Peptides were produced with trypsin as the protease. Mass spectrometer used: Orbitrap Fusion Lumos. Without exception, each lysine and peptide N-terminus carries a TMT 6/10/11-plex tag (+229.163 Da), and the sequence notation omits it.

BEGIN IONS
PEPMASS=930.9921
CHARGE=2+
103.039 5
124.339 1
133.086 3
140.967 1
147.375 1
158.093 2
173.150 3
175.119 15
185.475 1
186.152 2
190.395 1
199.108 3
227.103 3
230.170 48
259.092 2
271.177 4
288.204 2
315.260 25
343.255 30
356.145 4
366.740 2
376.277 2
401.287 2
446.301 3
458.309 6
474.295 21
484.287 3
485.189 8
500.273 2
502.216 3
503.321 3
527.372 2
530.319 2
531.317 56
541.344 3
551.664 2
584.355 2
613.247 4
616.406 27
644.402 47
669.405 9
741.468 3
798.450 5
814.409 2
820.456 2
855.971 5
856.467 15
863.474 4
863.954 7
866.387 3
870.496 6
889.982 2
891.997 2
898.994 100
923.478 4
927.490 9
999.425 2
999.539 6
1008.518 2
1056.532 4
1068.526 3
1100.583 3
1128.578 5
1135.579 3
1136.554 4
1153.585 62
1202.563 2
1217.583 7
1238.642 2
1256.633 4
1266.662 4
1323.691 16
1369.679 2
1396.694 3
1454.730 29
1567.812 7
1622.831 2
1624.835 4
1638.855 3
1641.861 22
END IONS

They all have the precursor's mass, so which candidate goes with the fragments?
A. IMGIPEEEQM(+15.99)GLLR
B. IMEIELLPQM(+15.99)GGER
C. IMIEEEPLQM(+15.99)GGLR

Answer: A
b and y ions matched to peaks: 13 for A, 3 for B and 4 for C.

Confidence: almost certain, 99%
Interpreted peaks:
  158.093 y1-NH3
  175.119 y1
  230.170 tag ion
  271.177 y2-NH3
  288.204 y2
  315.260 a1
  343.255 b1
  356.145 internal PEE
  401.287 y3
  446.301 a2
  458.309 y4
  474.295 b2
  485.189 internal PEEE
  503.321 a3
  531.317 b3
  541.344 y5-CH4SO
  613.247 internal PEEEQ
  616.406 a4
  644.402 b4
  669.405 y6-CH4SO
  798.450 y7-CH4SO
  870.496 b6
  898.994 p-CH4SO 2+
  927.490 y8-CH4SO
  999.539 b7
  1056.532 y9-CH4SO
  1100.583 a8
  1128.578 b8
  1153.585 y10-CH4SO
  1217.583 y10
  1256.633 b9
  1266.662 y11-CH4SO
  1323.691 y12-CH4SO
  1369.679 y12-H2O
  1396.694 b11-CH4SO
  1454.730 y13-CH4SO